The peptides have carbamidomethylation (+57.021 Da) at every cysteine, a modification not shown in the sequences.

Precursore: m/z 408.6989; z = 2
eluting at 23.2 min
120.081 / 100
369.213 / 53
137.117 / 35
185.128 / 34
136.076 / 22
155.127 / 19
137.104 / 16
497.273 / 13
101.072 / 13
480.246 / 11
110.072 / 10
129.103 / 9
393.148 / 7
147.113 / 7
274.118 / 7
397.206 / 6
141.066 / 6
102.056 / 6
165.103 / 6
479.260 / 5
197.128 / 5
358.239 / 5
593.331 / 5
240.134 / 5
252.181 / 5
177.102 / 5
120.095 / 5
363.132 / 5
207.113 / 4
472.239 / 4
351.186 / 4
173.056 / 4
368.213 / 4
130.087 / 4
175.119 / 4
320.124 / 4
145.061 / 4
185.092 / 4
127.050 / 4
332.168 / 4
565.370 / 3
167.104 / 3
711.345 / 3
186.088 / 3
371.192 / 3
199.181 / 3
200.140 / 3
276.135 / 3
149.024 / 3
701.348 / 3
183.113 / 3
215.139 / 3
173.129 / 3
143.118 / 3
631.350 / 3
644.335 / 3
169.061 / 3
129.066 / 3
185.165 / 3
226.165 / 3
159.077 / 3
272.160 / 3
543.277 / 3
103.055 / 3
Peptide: DGFQPSR[Label:13C(6)15N(4)]
Estimated confidence: 99%
Modified residues: a heavy SILAC label on R7
Chemical formula: C28[13C]6H51N7[15N]4O12
Precursor error: +3.8 ppm
Cleavages seen: 6 of 6
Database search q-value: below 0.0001
Protein: Transferrin receptor protein 1 (TFRC, P02786)
Residues: 440-446
Observed mass: 815.383 Da
What each peak is:
185.128,y1 +R[Label:13C(6)15N(4)]
272.160,y2 +S
369.213,y3 +P
497.273,y4 +Q
644.335,y5 +F
351.186,y6^2+ +G
173.056,b2 +DG
320.124,b3 +F
479.260,y4-H2O
480.246,y4-NH3
240.134,y4-H2O^2+
145.061,a2
185.092,internal PS
276.135,internal FQ
101.072,Imm-Q
120.081,Imm-F

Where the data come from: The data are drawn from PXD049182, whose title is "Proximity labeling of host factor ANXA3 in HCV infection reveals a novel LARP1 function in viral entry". Experimental condition: organism: Homo sapiens; hepatitis C virus; strain: Huh7.5; material: cell lysate streptavidin pull-down; extract: biotinylated proteins, streptavidin enrichment, in-gel trypsin digest. Protein digestion was performed with trypsin. Which instrument and fragmentation? Q Exactive and HCD.